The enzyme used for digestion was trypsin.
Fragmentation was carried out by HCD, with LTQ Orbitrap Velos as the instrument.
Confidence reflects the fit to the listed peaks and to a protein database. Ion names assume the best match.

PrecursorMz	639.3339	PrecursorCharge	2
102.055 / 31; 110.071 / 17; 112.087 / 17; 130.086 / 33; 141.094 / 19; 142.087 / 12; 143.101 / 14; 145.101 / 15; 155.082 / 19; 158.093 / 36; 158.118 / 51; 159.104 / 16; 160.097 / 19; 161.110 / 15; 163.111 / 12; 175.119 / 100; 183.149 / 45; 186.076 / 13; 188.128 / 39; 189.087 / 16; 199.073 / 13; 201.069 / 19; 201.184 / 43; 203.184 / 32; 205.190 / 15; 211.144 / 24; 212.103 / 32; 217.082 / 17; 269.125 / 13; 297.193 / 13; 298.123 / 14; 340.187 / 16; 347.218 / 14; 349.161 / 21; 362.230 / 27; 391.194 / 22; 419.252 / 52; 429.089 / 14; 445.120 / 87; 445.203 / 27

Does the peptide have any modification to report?
Yes, modified as follows: an iTRAQ 8-plex tag on the N-terminus.

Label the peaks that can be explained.
175.119 [y(1)], 391.194 [y(3)], 362.230 [b(1)], 419.252 [b(2)], 158.093 [y(1)-NH3], 340.187 [int. PLE], 102.055 [imm(E)], 112.087 [imm(R-NH3)]

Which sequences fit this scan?
[iTRAQ8plex]-GGPLEESER
How sure: secure, 99%

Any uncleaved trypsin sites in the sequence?
Zero.

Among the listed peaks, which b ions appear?
b1 and b2.

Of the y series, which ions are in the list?
y1 and y3.